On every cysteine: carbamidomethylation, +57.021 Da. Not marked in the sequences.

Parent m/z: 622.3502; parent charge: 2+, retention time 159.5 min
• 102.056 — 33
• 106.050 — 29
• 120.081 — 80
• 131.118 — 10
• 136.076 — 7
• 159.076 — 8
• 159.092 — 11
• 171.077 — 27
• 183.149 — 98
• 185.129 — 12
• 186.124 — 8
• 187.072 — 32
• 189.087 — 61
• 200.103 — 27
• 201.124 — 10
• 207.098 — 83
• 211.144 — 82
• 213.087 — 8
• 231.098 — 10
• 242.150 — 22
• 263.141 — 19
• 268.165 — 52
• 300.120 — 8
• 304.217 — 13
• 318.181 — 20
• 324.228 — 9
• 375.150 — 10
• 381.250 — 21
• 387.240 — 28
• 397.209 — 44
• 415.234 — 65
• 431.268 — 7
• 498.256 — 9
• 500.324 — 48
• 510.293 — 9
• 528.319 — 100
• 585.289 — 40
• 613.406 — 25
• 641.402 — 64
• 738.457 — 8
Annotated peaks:
106.05  y1
207.10  y2
211.14  b2
324.23  b3
381.25  b4
528.32  b5
641.40  b6
738.46  b7
189.09  y2-H2O
375.15  y4-H2O
585.29  y6-H2O
183.15  a2
500.32  a5
613.41  a6
159.08  int(GE-CO)
187.07  int(GE)
213.09  int(ET-H2O)
231.10  int(ET)
268.17  int(PIG)
318.18  int(IGF)
397.21  int(PLGE)
415.23  int(PIGF)
431.27  int(IGFI)
498.26  int(PLGET)
102.06  imm. E
120.08  imm. F
Shortlist:
1. IPIGFIPLGETS, 0.99
Calculated mass: 1242.6860 Da; Precursor error: -0.1 ppm; Bonds covered: 8 of 11; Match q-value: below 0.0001; Organism: Homo sapiens; Observed mass: 1242.686 Da; Residues whose order the peaks leave open: I1-P2, L8-E10

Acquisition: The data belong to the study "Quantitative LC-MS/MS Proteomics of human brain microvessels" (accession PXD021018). Species of origin: Homo sapiens. Sample details: material: brain microvessels; extract: tryptic peptides (FASP). The protein sample was treated with trypsin for digestion. The spectra come from Q Exactive HF, and fragmentation was by HCD.